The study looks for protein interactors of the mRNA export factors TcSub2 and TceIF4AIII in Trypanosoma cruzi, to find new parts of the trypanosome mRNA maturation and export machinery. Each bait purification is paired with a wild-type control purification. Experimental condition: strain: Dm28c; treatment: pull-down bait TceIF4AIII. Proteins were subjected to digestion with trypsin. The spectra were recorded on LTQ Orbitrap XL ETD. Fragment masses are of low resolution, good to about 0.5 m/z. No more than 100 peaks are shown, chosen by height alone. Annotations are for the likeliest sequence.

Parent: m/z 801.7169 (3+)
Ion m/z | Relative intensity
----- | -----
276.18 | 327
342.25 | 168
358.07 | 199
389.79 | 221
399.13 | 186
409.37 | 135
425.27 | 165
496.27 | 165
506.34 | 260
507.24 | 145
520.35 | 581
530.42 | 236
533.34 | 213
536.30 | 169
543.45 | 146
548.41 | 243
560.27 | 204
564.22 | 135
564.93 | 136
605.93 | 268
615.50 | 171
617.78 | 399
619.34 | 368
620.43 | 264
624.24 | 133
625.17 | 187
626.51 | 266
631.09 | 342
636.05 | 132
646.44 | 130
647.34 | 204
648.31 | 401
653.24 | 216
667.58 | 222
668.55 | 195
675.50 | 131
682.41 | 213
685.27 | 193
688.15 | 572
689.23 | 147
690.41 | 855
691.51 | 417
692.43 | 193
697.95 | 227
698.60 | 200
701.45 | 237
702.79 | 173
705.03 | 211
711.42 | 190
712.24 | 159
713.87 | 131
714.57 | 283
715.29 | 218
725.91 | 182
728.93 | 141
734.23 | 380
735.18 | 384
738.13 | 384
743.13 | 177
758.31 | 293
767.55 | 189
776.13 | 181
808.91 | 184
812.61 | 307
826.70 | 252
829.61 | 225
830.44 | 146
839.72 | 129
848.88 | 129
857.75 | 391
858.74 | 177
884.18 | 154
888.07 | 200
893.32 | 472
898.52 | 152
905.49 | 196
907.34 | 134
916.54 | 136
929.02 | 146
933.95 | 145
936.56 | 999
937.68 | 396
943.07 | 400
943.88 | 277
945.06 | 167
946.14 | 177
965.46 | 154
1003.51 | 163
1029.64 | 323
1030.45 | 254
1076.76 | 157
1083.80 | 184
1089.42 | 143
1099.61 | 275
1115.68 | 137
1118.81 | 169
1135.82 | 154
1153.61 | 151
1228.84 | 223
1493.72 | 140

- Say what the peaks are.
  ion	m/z
y2	276.18
y4	520.35
y5	619.34
y6	690.41
y8	936.56
y9	1099.61
y11(2+)	688.15
b8	916.54
b9	1029.64
b12(2+)	734.23
b14(2+)	857.75
b15(2+)	893.32
b8-18	898.52
b15-18(2+)	884.18
y6+i	691.51
y8+i	937.68
b9+i	1030.45

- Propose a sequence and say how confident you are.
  {"RDEITVDSIM[Oxidation]QYFVAVDEEK": 0.99}